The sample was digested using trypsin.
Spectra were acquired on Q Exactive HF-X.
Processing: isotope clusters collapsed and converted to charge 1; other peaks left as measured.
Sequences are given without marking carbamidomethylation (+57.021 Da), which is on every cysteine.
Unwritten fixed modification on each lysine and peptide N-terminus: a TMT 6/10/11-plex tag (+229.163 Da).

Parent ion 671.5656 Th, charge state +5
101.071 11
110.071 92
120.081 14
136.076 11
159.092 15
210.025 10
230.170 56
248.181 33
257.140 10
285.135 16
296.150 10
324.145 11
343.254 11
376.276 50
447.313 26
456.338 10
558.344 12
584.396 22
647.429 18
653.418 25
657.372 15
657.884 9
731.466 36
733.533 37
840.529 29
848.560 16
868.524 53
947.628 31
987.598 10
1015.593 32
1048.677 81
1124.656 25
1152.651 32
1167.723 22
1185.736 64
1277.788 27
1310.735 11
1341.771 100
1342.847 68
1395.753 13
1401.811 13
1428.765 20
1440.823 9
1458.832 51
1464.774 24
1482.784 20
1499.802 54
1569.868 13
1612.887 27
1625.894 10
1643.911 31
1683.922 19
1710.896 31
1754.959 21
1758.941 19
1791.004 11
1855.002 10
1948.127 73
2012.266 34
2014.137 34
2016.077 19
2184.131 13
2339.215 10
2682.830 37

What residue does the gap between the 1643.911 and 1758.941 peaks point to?
The match is aspartate (D): gap 115.030, residue mass 115.027.

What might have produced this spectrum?
#1 LIQFHFHWGSLDGQGSEHTVDKK | 0.99

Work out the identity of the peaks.
101.071 Imm-Q; 110.071 Imm-H; 120.081 Imm-F; 159.092 Imm-W; 230.170 cleaved tag; 257.140 internal-FH-CO; 285.135 internal-FH; 296.150 internal-HW-CO; 324.145 internal-HW; 343.254 b1; 376.276 y1; 456.338 b2; 584.396 b3; 731.466 b4; 733.533 y2; 840.529 a5; 848.560 y3; 868.524 b5; 947.628 y4; 987.598 a6; 1015.593 b6; 1048.677 y5; 1124.656 a7; 1152.651 b7; 1167.723 y6-H2O; 1185.736 y6; 1395.753 b9; 1401.811 y8; 1440.823 y9-H2O; 1458.832 y9; 1464.774 b10-H2O; 1482.784 b10; 1569.868 y10-NH3; 1625.894 y11-H2O; 1643.911 y11; 1710.896 b12; 1758.941 y12; 1855.002 y13-NH3; 2016.077 y15; 2184.131 y16-H2O; 2339.215 y17

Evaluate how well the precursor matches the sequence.
That is an error of -0.3 ppm, since the calculated m/z is 671.5658.

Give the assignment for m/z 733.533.
m/z 733.533 is assigned as y2, that is, the last 2 residues (KK), charge 1+.